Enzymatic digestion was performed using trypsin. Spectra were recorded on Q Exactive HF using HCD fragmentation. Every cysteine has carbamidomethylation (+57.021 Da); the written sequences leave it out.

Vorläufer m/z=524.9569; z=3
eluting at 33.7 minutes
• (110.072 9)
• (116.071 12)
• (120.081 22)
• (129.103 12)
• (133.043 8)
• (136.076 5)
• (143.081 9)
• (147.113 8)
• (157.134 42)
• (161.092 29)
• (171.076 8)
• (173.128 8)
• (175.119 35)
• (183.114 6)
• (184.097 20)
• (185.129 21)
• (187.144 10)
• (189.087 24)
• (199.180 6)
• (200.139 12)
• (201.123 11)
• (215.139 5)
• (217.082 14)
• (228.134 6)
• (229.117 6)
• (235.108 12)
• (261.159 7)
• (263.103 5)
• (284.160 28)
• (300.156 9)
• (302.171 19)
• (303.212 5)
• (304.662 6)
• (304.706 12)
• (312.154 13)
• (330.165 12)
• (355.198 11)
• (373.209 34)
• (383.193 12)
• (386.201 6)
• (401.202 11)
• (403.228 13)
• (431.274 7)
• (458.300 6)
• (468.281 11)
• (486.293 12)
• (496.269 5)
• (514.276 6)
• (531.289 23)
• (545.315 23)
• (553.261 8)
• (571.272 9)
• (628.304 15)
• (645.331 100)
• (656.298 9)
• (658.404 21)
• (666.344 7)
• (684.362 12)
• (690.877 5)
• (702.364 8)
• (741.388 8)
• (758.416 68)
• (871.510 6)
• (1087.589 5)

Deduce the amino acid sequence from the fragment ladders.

The precursor has m/z 524.9569 and charge 3+, which gives a neutral mass of 1571.849 Da.

The y series is read from the C-terminus and starts from water plus a proton (19.018):
y1 175.119: +156.101 = R
y? 403.228: +228.109 = a gap consistent with D + L/I, or E + V, or M + P
y? 531.289: +128.061 = Q
y? 645.331: +114.042 = N
y? 758.416: +113.085 = L/I
Step from the final y ion to the whole peptide (MH+): 814.44 = an unread stretch

The b ions, taken from the N-terminus, build up from a proton (1.007):
b2 189.087: +188.080 = a gap consistent with G + M, or S + T
b3 302.171: +113.084 = L/I
b4 373.209: +71.038 = A
b5 486.293: +113.084 = L/I
b7 702.364: +216.071 = a gap consistent with D + T, or E + S

The complement of y 758.416 lies 113.08 from b 702.364: L/I

From these steps alone: <gap 188.080>LAL<gap 216.071>LLNQ<gap 228.109>R. I and L are not distinguished.

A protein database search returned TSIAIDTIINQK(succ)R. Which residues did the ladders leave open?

TS weighs 188.080, for the gap of 188.080.
DT weighs 216.075, for the gap of 216.071.
K(succ) weighs 228.111, for the gap of 228.109.
Whole peptide: calculated 1571.852 Da, measured 1571.849.

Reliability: very high, 99%
Ions assigned: internal IA-CO 157.134, a2 161.092, b2-H2O 171.076, internal SI-CO 173.128, y1 175.119, internal SI-H2O 183.114, internal IA 185.129, internal TI-CO 187.144, b2 189.087, internal IN-CO 200.139, internal SI 201.123, internal TI 215.139, internal DT 217.082, internal IN 228.134, internal ID 229.117, b3-H2O 284.160, internal AID 300.156, b3 302.171, internal IDT-H2O 312.154, internal IDT 330.165, b4-H2O 355.198, b4 373.209, y2-NH3 386.201, internal AIDT 401.202, y2 403.228, a5 458.300, b5-H2O 468.281, b5 486.293, y3 531.289, y4-NH3 628.304, y4 645.331, b7-H2O 684.362, b12-H2O(2+) 690.877, b7 702.364, y5-NH3 741.388, y5 758.416